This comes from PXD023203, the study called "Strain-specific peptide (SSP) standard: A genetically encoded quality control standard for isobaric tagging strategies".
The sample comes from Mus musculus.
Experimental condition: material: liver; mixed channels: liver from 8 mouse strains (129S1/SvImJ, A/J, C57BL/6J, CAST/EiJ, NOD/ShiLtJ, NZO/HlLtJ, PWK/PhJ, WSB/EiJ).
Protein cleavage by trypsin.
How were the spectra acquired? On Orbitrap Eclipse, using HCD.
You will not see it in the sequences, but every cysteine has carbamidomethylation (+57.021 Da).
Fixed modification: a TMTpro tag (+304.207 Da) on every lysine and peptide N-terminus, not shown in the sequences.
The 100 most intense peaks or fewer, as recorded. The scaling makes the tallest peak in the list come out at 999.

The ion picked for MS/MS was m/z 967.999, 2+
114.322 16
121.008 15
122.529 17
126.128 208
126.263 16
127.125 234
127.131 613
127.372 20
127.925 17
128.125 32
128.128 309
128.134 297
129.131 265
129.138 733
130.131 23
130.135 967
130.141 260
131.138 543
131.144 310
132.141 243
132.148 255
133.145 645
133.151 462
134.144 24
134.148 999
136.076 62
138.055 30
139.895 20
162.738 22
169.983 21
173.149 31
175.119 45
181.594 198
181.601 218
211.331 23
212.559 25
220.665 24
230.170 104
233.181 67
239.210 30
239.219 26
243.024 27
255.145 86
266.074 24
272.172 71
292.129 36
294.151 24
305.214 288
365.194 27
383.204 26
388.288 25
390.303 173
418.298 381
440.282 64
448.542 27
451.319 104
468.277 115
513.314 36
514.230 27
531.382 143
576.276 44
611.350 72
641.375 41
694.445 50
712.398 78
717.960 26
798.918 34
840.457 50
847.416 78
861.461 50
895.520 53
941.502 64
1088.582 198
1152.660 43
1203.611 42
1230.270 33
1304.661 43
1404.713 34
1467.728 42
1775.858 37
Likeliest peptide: YYTDLNGYQIQPR (confidence 0.99)
PTMs: only the fixed ones
Cleavages seen: 9 of 12
Source protein: Alpha-mannosidase 2 (Man2a1, P27046)
Location: 893-905
Neutral mass: 1933.983 Da
Fragment assignments:
* 126.128 = tag reporter
* 127.125 = tag reporter
* 127.131 = tag reporter
* 128.125 = tag reporter
* 128.128 = tag reporter
* 128.134 = tag reporter
* 129.131 = tag reporter
* 129.138 = tag reporter
* 130.131 = tag reporter
* 130.135 = tag reporter
* 130.141 = tag reporter
* 131.138 = tag reporter
* 131.144 = tag reporter
* 132.141 = tag reporter
* 132.148 = tag reporter
* 133.145 = tag reporter
* 133.151 = tag reporter
* 134.144 = tag reporter
* 134.148 = tag reporter
* 136.076 = imm Y
* 175.119 = y1
* 255.145 = y2-NH3
* 272.172 = y2
* 305.214 = tag ion
* 383.204 = y3-NH3
* 440.282 = a1
* 468.277 = b1
* 513.314 = y4
* 641.375 = y5
* 847.416 = b4
* 861.461 = y7
* 1088.582 = y9
* 1203.611 = y10
* 1304.661 = y11
* 1467.728 = y12
Likely interfering peptide: IIYGGSVTGATCK (2+), giving y1 451.319, b2 531.382, y2 611.350, b3 694.445, y3 712.398, y5 840.457, b6 895.520, y6 941.502, b9 1152.660, y11 1404.713